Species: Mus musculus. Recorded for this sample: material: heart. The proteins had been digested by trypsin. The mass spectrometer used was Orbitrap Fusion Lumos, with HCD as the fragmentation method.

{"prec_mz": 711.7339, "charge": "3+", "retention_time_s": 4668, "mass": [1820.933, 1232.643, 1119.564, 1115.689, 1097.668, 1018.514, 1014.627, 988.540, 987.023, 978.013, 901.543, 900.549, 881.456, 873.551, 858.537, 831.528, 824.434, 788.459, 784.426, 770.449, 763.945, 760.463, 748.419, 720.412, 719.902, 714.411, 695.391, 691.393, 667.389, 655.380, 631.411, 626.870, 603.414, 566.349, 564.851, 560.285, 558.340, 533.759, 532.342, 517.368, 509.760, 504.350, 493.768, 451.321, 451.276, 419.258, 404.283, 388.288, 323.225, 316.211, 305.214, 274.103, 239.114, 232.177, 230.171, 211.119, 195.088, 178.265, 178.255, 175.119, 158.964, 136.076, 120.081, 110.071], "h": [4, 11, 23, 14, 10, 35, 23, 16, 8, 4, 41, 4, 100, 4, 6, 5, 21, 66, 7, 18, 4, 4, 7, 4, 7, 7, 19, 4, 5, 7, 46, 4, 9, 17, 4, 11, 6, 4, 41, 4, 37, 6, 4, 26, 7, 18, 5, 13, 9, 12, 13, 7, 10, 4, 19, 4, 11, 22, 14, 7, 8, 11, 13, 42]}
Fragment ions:
| m/z | ion |
|---|---|
| 305.214 | whole tag |
| 451.321 | y1 |
| 566.349 | y2 |
| 626.870 | b5^2 |
| 691.393 | b3 |
| 695.391 | y3 |
| 719.902 | b7^2 |
| 784.426 | b8^2 |
| 881.456 | y5 |
Peptide: K[TMTpro]EEEK[TMTpro]EGEDK[TMTpro] (0.30); or [TMTpro]-KEEEK[TMTpro]EGEDK[TMTpro] (0.20); or K[TMTpro]EEEK[TMTpro]GEEDK[TMTpro] (0.10)